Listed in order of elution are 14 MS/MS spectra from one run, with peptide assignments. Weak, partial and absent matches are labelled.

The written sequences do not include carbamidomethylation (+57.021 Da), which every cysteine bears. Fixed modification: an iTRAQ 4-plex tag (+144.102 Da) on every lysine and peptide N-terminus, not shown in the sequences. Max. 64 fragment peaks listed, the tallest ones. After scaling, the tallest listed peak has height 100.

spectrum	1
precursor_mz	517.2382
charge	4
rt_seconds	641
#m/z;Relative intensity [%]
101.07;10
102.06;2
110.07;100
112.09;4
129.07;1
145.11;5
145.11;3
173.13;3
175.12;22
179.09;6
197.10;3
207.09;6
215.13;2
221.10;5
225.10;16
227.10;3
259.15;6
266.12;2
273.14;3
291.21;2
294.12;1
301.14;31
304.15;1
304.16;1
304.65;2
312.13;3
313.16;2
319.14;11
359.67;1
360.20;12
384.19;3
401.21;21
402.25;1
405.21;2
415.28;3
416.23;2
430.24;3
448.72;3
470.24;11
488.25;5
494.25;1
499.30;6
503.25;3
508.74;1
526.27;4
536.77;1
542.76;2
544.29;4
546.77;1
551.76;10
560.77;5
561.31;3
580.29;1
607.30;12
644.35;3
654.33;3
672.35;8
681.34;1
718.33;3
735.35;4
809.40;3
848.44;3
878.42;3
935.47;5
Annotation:
101.07	Imm-Q
102.06	Imm-E
110.07	Imm-H
112.09	Imm-R-17
145.11	cleaved tag
175.12	y1
197.10	internal HS-28
207.09	internal HS-18
225.10	internal HS
227.10	internal PE
259.15	b1
266.12	internal QH
294.12	internal SHS-18
304.15	y5-98^2
304.16	y2
312.13	internal SHS
360.20	b2
384.19	y3-17
401.21	y3
405.21	b6^2
448.72	b7^2
470.24	y4-98
508.74	b8-17^2
526.27	b4-18
536.77	y9-98^2
544.29	b4
551.76	b9-18^2
560.77	b9^2
580.29	y10-98^2
607.30	y5-98
644.35	a5
654.33	b5-18
672.35	b5
681.34	b11^2
735.35	y6-98
809.40	b6
848.44	y7-98
878.42	b7-18
935.47	y8-98
Interpretation: NTPSQHSHSIQHS[Phospho]PER
Confidence: 0.99

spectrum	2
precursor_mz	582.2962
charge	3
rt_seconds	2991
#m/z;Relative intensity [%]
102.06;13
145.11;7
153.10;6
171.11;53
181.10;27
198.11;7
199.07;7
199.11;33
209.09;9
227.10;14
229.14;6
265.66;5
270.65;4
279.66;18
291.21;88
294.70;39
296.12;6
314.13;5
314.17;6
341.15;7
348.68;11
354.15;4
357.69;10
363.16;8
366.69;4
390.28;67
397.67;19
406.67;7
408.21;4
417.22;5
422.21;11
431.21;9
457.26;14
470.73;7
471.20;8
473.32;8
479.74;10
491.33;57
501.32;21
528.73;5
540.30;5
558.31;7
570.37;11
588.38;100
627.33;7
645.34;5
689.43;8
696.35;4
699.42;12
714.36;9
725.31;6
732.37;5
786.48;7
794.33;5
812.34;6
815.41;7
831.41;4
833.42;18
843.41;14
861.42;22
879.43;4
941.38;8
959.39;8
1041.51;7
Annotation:
102.06	Imm-E
145.11	cleaved tag
171.11	internal PT-28
181.10	internal PT-18
199.11	internal PT
209.09	internal EP-18
227.10	internal EP
229.14	b3-98^2
279.66	b4-98^2
291.21	y1
294.70	y4^2
296.12	internal SEP-18
314.13	internal SEP
363.16	b5-18^2
366.69	b6-98^2
390.28	y2
406.67	b6-18^2
431.21	b7-98^2
457.26	b3-98
471.20	b7-18^2
473.32	y3-18
479.74	b8-98^2
491.33	y3
528.73	b8^2
558.31	b4-98
570.37	y4-18
588.38	y4
645.34	b5-98
689.43	y5
725.31	b5-18
732.37	b6-98
786.48	y6
812.34	b6-18
861.42	b7-98
941.38	b7-18
959.39	b7
Interpretation: RSS[Phospho]TSSEPTPTVK
Confidence: 0.65
Could also be: RS[Phospho]STSSEPTPTVK 0.30

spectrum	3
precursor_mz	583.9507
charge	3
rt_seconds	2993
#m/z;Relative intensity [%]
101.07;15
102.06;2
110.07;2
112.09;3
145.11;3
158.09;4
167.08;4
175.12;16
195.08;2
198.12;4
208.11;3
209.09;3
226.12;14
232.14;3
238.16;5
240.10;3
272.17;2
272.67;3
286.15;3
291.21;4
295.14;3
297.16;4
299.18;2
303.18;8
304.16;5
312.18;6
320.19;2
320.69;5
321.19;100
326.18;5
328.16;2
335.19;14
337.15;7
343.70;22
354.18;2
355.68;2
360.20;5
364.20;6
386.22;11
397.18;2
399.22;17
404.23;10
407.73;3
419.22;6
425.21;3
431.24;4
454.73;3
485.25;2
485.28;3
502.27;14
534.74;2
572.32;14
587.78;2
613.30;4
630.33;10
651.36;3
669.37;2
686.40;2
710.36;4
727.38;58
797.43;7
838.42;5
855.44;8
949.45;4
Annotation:
101.07	Imm-Q
112.09	Imm-R-17
145.11	cleaved tag
158.09	y1-17
175.12	y1
232.14	b1
286.15	y2-17
297.16	internal PQA
303.18	b2
328.16	internal QAQ
354.18	internal PQQ
355.68	y6-17^2
364.20	y6^2
386.22	b3-18
404.23	b3
425.21	internal QPQA
431.24	y3
485.25	y4-17
485.28	b4-18
502.27	y4
572.32	b5-98
613.30	y5-17
630.33	y5
669.37	b6-98
710.36	y6-17
727.38	y6
797.43	b7-98
838.42	y7-17
855.44	y7
Interpretation: SATVS[Phospho]PQQPQAQQR
Confidence: 0.99

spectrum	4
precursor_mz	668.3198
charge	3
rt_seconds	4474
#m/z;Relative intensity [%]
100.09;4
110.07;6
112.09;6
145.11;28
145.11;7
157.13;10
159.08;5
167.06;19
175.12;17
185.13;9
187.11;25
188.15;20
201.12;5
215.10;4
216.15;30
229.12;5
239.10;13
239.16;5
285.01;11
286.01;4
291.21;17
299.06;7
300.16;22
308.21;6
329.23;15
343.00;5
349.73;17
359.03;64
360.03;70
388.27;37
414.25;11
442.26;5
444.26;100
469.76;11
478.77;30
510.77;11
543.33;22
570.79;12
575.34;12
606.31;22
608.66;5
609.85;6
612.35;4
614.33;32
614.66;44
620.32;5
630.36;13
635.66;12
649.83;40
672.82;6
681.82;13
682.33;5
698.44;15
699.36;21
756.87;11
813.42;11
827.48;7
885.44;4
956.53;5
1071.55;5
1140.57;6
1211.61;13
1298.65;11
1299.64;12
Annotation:
112.09	Imm-R-17
145.11	cleaved tag
188.15	a1
216.15	b1
291.21	y1
308.21	y4^2
329.23	b2
388.27	y2
444.26	b3
478.77	y7-64^2
510.77	y7^2
543.33	b4
612.35	b5-18
630.36	b5
635.66	parent-98^3
681.82	y11-98^2
698.44	y5-64
885.44	b8-98
956.53	y7-64
1071.55	y8-64
Interpretation: ALDVSAS[Phospho]DEEM[Oxidation]ARPK
Confidence: 0.95

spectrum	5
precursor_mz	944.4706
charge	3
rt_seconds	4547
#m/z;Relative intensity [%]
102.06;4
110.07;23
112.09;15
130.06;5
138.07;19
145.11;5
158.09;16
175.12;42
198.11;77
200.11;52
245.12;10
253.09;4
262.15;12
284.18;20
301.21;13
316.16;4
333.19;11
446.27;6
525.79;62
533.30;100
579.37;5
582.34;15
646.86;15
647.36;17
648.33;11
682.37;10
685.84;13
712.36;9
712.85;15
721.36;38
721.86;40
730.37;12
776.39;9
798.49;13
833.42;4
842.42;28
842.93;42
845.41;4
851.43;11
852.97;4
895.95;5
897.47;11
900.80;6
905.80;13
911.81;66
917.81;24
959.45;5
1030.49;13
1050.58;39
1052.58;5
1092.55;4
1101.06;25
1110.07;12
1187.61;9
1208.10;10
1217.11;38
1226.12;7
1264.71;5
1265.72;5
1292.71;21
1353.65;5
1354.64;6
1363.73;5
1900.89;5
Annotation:
102.06	Imm-E
110.07	Imm-H
112.09	Imm-R-17
145.11	cleaved tag
158.09	y1-17
175.12	y1
245.12	y2-17
253.09	internal HD
262.15	y2
301.21	b1
316.16	y3-17
333.19	y3
446.27	y4
525.79	b8^2
533.30	y5
579.37	b4-17
582.34	b9^2
646.86	b10^2
647.36	b10^2 isotope
648.33	y6
682.37	b11^2
685.84	y13-98^2
721.36	y14-98^2
721.86	y14-98^2 isotope
776.39	y7
798.49	b6
842.42	y16-98^2
842.93	y16-98^2 isotope
845.41	y8-98
911.81	parent-98^3
959.45	y9-98
1030.49	y10-98
1050.58	b8
1092.55	b18^2
1101.06	b19-98^2
1217.11	y23-98^2
1264.71	a10
1265.72	a10 isotope
1292.71	b10
1363.73	b11
Interpretation: RPVVTTHDLEAPSRANS[Phospho]QDSLASR
Confidence: 0.98

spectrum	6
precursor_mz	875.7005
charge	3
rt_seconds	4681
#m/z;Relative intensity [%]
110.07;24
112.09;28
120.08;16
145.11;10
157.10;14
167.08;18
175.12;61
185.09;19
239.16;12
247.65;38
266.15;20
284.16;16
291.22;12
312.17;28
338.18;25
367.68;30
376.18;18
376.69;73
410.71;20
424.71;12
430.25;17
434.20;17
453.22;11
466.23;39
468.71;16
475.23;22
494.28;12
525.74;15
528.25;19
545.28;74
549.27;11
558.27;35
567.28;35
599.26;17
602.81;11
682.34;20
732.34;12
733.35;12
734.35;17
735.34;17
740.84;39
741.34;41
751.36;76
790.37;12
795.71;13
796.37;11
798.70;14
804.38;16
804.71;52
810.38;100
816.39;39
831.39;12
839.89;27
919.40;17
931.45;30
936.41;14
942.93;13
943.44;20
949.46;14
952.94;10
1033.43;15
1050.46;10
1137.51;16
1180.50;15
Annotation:
110.07	Imm-H
112.09	Imm-R-17
120.08	Imm-F
145.11	cleaved tag
157.10	internal PS-28
167.08	internal PS-18
175.12	y1
185.09	internal PS
247.65	y3^2
266.15	internal PSV-18
284.16	internal PSV
312.17	y4^2
338.18	y2
367.68	y5-18^2
376.18	b5-98^2
376.69	y5^2
424.71	b6-98^2
430.25	b2
434.20	y6^2
468.71	y7-98^2
475.23	b7-98^2
494.28	y3
525.74	y8-98^2
528.25	b3-17
545.28	b3
567.28	b9-98^2
599.26	y9-98^2
682.34	b4
734.35	y5-18
735.34	y5-17
740.84	y12-98^2
741.34	y12-98^2 isotope
751.36	b5-98
839.89	y14-98^2
936.41	y7-98
949.46	b7-98
1050.46	y8-98
Interpretation: ERDHS[Phospho]PTPSVFNS[Phospho]DEERYR
Confidence: 0.98

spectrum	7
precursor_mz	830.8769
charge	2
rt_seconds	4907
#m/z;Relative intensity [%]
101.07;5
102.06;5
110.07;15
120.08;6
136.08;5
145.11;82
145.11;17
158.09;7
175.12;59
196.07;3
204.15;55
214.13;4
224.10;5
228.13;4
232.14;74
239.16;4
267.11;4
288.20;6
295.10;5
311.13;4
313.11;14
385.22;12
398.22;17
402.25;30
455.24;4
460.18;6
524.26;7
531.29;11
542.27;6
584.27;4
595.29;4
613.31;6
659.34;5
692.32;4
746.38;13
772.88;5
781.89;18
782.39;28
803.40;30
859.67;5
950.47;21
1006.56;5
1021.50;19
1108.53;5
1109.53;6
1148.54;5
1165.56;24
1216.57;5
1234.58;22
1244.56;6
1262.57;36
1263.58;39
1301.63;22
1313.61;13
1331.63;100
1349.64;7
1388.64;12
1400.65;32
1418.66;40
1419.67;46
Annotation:
101.07	Imm-Q
102.06	Imm-E
120.08	Imm-F
145.11	cleaved tag
158.09	y1-17
175.12	y1
204.15	a1
228.13	internal NL
232.14	b1
288.20	y2
385.22	y3-17
398.22	b3-98
402.25	y3
455.24	b4-98
531.29	y4
542.27	b5-98
613.31	b6-98
659.34	y5
746.38	y6
781.89	parent-98^2
782.39	parent-98^2 isotope
803.40	y7
950.47	y8
1021.50	y9
1108.53	y10
1109.53	y10 isotope
1148.54	y11-17
1165.56	y11
1234.58	y12-98
1331.63	y13-98
1388.64	b13-98
Interpretation: SPS[Phospho]GSAFGSQENLR
Confidence: 0.98

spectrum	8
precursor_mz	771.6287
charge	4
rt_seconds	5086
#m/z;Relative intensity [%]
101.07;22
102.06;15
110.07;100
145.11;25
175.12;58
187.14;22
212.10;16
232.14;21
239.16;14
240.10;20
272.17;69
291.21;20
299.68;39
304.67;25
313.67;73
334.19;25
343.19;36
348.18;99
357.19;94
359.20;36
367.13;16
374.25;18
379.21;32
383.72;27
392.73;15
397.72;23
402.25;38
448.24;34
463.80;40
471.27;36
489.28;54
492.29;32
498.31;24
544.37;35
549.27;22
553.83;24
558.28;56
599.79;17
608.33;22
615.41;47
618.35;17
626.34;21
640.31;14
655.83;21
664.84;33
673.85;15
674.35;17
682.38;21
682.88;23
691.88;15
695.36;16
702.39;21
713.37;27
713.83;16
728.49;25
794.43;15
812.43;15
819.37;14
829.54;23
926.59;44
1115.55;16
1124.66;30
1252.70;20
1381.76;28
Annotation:
101.07	Imm-Q
102.06	Imm-E
110.07	Imm-H
145.11	cleaved tag
175.12	y1
232.14	b1
272.17	y2
304.67	b5-18^2
313.67	b5^2
348.18	b6-18^2
357.19	b6^2
374.25	a3
397.72	b7-18^2
402.25	b3
448.24	b8-18^2
463.80	y7^2
471.27	b4-18
489.28	b4
498.31	y8-98^2
544.37	y3
549.27	b10-18^2
558.28	b10^2
608.33	b5-18
615.41	y4
626.34	b5
695.36	b6-18
713.37	b6
728.49	y5
794.43	b7-18
812.43	b7
829.54	y6
926.59	y7
1115.55	b10
1124.66	y9-98
1252.70	y10-98
1381.76	y11-98
Interpretation: SGISHSVTSDM[Oxidation]QTIEQES[Phospho]PTLAKPR
Confidence: 0.99

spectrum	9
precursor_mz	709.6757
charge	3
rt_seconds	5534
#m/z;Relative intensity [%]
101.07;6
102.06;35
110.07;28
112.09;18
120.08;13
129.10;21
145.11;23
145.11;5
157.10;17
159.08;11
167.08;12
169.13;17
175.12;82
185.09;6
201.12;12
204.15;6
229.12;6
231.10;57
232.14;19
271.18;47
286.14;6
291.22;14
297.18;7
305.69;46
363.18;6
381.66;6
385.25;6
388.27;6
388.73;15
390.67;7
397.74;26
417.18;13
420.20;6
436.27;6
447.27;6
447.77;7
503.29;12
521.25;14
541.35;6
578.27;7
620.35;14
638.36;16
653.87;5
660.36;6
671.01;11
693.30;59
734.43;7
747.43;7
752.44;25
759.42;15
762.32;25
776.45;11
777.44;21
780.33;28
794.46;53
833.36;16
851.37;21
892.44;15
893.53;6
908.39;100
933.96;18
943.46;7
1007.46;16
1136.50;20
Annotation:
102.06	Imm-E
112.09	Imm-R-17
129.10	internal GV-28
145.11	cleaved tag
157.10	internal GV
159.08	internal GT
167.08	internal PS-18
175.12	y1
185.09	internal PS
201.12	internal VE-28
204.15	a1
229.12	internal VE
232.14	b1
271.18	y4^2
286.14	internal GVE
305.69	y5-98^2
363.18	b2
397.74	y7-98^2
420.20	b3
447.27	y8-98^2
447.77	y8-98^2 isotope
521.25	b4
541.35	y4
578.27	b5
693.30	b6
762.32	b7-18
780.33	b7
794.46	y7-98
833.36	b8-18
851.37	b8
892.44	y7
893.53	y8-98
908.39	b9
1007.46	b10
1136.50	b11
Interpretation: SMGTGDSAGVEVPSS[Phospho]PLRR
Confidence: 0.95
Could also be: SMGTGDSAGVEVPS[Phospho]SPLRR 0.05

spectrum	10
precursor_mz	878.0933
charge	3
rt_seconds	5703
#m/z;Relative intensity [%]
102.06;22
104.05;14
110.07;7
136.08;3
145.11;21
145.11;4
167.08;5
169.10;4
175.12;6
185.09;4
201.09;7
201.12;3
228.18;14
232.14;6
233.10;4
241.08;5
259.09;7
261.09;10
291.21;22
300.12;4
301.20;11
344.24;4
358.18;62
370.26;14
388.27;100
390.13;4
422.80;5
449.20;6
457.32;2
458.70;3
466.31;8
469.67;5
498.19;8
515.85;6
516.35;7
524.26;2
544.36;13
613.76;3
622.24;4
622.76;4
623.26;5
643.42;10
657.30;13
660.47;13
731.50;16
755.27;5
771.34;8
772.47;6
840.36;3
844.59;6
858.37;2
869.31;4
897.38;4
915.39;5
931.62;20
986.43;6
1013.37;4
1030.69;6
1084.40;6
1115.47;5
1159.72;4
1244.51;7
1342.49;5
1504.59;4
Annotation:
102.06	Imm-E
104.05	Imm-M
145.11	cleaved tag
167.08	internal PS-18
185.09	internal PS
201.09	internal AE
201.12	internal SL
232.14	b1
233.10	internal EM-28
241.08	internal EE-18
259.09	internal EE
261.09	internal EM
291.21	y1
300.12	internal PSD
344.24	internal AK
358.18	b3-98
370.26	y2-18
388.27	y2
390.13	internal EEM
422.80	y5^2
457.32	internal LAK
466.31	y6^2
515.85	y7^2
516.35	y7^2 isotope
544.36	internal SLAK
622.24	b5-18
657.30	b6-98
660.47	y3
731.50	y4
755.27	b6
771.34	b7-98
844.59	y5
858.37	b8-98
869.31	b7
915.39	b9-98
931.62	y6
986.43	b10-98
1013.37	b9
1030.69	y7
1084.40	b10
1115.47	b11-98
1159.72	y8
1244.51	b12-98
1342.49	b12
1504.59	b14-98
Interpretation: SGS[Phospho]PSDNSGAEEMEVSLAKPK
Confidence: 0.98

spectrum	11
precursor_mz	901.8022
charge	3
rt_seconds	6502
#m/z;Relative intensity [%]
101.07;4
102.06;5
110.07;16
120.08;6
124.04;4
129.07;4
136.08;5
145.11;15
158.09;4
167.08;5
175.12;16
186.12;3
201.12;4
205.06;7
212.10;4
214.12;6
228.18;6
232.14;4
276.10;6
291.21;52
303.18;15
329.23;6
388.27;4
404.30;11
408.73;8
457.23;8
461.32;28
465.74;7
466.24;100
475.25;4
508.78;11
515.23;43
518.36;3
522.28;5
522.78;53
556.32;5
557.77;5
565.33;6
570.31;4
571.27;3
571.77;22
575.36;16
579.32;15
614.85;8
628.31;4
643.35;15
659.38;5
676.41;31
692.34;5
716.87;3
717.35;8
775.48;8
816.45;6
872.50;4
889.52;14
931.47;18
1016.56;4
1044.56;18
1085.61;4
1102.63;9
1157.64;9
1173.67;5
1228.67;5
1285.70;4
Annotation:
101.07	internal AG-28
129.07	internal AG
145.11	cleaved tag
186.12	internal VN-28
201.12	internal VT
205.06	internal GM[Oxidation]
214.12	internal VN
276.10	internal AGM[Oxidation]
291.21	y1
404.30	y2
408.73	b5-98^2
461.32	y3
466.24	b6-98^2
515.23	b6^2
518.36	b2
522.78	b7-98^2
571.77	b7^2
575.36	y4
579.32	b8-98^2
614.85	b9-98^2
628.31	b8^2
643.35	b10-98^2
659.38	y5-17
676.41	y5
692.34	b10^2
716.87	b11-98^2
775.48	y6
816.45	b5-98
872.50	y7-17
889.52	y7
931.47	b6-98
1044.56	b7-98
1085.61	y10-17
1102.63	y10
1157.64	b8-98
1173.67	y11
1228.67	b9-98
1285.70	b10-98
Interpretation: TKS[Phospho]NDDLLAGM[Oxidation]AGGVNVTNGIK
Confidence: 0.80
Could also be: T[Phospho]KSNDDLLAGM[Oxidation]AGGVNVTNGIK 0.20

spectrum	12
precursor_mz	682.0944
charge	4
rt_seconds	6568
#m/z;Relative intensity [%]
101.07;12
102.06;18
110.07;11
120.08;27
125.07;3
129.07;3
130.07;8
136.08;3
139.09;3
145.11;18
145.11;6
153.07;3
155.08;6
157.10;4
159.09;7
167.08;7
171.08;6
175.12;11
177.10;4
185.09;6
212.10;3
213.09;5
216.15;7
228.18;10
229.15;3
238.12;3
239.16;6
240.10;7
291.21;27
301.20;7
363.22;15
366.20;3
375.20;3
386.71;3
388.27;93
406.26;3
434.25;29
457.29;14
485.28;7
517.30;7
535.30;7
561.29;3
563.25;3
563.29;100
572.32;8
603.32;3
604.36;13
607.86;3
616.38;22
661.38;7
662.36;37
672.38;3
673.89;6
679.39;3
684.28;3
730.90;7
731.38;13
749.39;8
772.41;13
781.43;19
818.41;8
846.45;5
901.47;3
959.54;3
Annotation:
101.07	Imm-Q
102.06	Imm-E
120.08	Imm-F
145.11	cleaved tag
216.15	b1
229.15	y3-98^2
291.21	y1
363.22	b2
388.27	y2
406.26	a3
434.25	b3
457.29	y3-98
535.30	a4
563.29	b4
603.32	internal TNDK
604.36	y4-98
616.38	y9-98^2
661.38	y5-98
662.36	b5
673.89	y10-98^2
730.90	y11-98^2
731.38	b6-18
749.39	b6
781.43	y12-98^2
818.41	b7-18
959.54	y8-98
Interpretation: AFAEVSSTETNDKGLQGFS[Phospho]PK
Confidence: 0.99

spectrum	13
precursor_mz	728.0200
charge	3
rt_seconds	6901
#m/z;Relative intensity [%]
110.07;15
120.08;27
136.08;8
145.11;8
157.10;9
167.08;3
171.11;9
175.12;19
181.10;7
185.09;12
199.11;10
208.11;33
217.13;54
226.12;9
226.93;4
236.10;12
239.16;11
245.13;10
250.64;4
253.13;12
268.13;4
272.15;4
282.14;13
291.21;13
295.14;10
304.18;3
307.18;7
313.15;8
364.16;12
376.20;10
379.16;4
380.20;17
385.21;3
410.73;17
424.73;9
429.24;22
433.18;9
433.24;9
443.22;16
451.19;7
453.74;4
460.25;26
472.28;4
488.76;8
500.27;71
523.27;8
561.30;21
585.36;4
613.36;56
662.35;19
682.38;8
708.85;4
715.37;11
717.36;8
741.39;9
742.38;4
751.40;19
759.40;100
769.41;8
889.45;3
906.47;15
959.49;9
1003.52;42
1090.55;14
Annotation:
110.07	Imm-H
120.08	Imm-F
145.11	cleaved tag
157.10	internal SP-28
167.08	internal SP-18
171.11	internal PT-28
175.12	y1
181.10	internal PT-18
185.09	internal SP
199.11	internal PT
226.12	internal PQ
245.13	y2-17
250.64	b3^2
272.15	y5-18^2
295.14	internal PQS-18
307.18	b4^2
313.15	internal PQS
380.20	y7^2
385.21	b6-98^2
429.24	b2
443.22	y4-17
453.74	y8^2
460.25	y4
472.28	a3
500.27	b3
561.30	y5
585.36	a4
613.36	b4
662.35	y6
682.38	b5-18
741.39	y7-18
742.38	y7-17
759.40	y7
769.41	b6-98
906.47	y8
1003.52	y9
1090.55	y10
Interpretation: FHALSS[Phospho]PQSPFPTTPTSR
Confidence: 0.80
Could also be: FHALS[Phospho]SPQSPFPTTPTSR 0.15

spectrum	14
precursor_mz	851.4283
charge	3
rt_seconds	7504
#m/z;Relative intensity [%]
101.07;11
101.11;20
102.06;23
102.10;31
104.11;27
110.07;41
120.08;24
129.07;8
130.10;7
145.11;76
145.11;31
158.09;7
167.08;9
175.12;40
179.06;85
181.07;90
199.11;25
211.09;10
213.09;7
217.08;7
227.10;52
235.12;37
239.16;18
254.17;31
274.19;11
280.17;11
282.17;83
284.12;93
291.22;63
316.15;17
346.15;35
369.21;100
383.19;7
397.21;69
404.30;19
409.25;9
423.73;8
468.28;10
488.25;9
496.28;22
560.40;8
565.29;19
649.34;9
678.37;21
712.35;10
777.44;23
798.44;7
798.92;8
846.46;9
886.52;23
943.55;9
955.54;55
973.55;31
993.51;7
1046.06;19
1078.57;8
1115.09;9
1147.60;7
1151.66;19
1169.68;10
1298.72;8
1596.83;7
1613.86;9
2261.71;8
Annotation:
101.07	Imm-Q
102.06	Imm-E
110.07	Imm-H
145.11	cleaved tag
254.17	a1
274.19	y1-17
282.17	b1
284.12	internal PEG
291.22	y1
316.15	internal VSE
397.21	internal PEGI
404.30	y2
409.25	y5^2
423.73	b7-18^2
488.25	b8-18^2
496.28	internal PEGIV
560.40	y3
565.29	b4
678.37	b5
777.44	b6
846.46	b7-18
886.52	y6-98
973.55	y7-98
993.51	b8
Interpretation: HPEGIVSEVEM[Oxidation]LSS[Phospho]QERIK
Confidence: 0.80
Could also be: HPEGIVS[Phospho]EVEM[Oxidation]LSSQERIK 0.15

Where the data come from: In terms of species, the sample is from Mus musculus. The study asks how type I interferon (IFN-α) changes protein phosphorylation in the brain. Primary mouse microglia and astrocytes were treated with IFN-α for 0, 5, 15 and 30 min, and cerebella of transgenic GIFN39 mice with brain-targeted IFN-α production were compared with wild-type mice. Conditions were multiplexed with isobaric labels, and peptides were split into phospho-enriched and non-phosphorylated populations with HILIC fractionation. Sample conditions: material: primary astrocytes; extract: singly phosphorylated peptides; fraction: 2. Protease used: trypsin. Instrument = Q Exactive.